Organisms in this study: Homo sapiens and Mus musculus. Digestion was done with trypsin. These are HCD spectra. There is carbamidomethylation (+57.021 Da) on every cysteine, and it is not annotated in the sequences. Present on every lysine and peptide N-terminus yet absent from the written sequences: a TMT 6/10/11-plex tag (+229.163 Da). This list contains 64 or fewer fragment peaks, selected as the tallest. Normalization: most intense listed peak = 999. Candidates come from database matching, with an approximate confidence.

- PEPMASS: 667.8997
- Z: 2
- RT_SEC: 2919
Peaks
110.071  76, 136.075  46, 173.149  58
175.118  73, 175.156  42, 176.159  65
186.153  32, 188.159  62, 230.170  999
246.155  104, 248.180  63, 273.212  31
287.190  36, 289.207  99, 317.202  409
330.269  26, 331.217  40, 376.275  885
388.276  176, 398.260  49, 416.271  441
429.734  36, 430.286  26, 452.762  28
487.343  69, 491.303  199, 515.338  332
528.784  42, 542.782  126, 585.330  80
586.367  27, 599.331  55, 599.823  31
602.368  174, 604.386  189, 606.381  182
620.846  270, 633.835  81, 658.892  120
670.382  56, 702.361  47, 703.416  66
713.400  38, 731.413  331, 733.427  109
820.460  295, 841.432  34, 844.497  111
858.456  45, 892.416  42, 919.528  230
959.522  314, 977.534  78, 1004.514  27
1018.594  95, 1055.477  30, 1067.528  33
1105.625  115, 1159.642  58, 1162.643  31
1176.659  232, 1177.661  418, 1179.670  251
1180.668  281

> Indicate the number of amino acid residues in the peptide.
Number of residues: 8.

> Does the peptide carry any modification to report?
No, there is none to report.

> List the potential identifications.
SVVSEIDK
Probability correct: 0.99

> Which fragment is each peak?
376.275 is y(1) +K; 491.303 is y(2) +D; 604.386 is y(3) +I; 733.427 is y(4) +E; 820.460 is y(5) +S; 919.528 is y(6) +V; 1018.594 is y(7) +V; 317.202 is b(1) +S; 416.271 is b(2) +V; 515.338 is b(3) +V; 602.368 is b(4) +S; 731.413 is b(5) +E; 844.497 is b(6) +I; 959.522 is b(7) +D; 398.260 is b(2)-18; 713.400 is b(5)-18; 289.207 is a(1); 388.276 is a(2); 487.343 is a(3); 703.416 is a(5); 658.892 is precursor-18^2+; 230.170 is tag ion

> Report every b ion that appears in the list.
b1, b2, b3, b4, b5, b6 and b7.

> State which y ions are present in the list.
y1, y2, y3, y4, y5, y6 and y7.

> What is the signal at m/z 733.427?
Peak m/z 733.427 -> y(4): the last 4 residues (EIDK), charge 1+.